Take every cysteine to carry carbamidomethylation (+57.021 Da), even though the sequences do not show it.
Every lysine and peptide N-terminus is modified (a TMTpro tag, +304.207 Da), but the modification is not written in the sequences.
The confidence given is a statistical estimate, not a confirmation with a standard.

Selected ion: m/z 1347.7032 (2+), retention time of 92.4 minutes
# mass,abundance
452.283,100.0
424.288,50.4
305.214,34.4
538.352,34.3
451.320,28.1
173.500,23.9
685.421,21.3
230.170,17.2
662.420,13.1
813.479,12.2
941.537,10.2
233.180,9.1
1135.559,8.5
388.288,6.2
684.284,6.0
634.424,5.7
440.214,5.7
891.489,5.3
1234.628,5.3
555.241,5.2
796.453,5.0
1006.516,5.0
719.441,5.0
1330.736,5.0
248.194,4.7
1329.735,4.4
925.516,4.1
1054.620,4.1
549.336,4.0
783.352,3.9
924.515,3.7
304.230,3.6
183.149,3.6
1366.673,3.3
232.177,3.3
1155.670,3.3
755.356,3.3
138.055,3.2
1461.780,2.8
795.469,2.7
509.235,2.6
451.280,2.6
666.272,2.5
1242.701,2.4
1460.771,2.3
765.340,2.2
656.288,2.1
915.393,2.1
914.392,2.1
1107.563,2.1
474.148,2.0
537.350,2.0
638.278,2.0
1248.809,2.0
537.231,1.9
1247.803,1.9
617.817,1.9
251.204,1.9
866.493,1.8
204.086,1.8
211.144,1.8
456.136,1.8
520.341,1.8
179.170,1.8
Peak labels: y1 at 451.320; y2 at 538.352; y3 at 685.421; y4 at 813.479; y5 at 941.537; y6 at 1054.620; y7 at 1155.670; y8 at 1242.701; y9 at 1329.735; y10 at 1460.771; b1 at 452.283; b2 at 549.336; b3 at 662.420; b4 at 719.441; b6 at 891.489; b7 at 1006.516; b8 at 1135.559; b9 at 1234.628; y2-H2O at 520.341; y4-H2O at 795.469; y4-NH3 at 796.453; y5-NH3 at 924.515; a1 at 424.288; a3 at 634.424; a8 at 1107.563; int(PL-CO) at 183.149; int(PL) at 211.144; int(PLGGD) at 440.214; int(PLGGDD) at 555.241; tag ion at 305.214; y5-NH3 isotope at 925.516; y9 isotope at 1330.736; y10 isotope at 1461.780
Ranked matches:
- FPLGGDDEVMSSTLQQFSK | firm
Theoretical neutral mass: 2693.3868 Da
Backbone bonds with an ion: 17 of 18
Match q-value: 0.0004
Stretches of unproven order: G5-D6

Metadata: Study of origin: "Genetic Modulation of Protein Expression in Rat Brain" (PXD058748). The sample is from Rattus norvegicus. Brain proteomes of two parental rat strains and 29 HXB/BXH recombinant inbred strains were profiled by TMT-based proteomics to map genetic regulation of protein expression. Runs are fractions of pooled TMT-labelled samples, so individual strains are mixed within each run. Sample conditions: material: whole brain. The peptides result from digestion with trypsin. MS instrument: Orbitrap Fusion | fragmentation: HCD.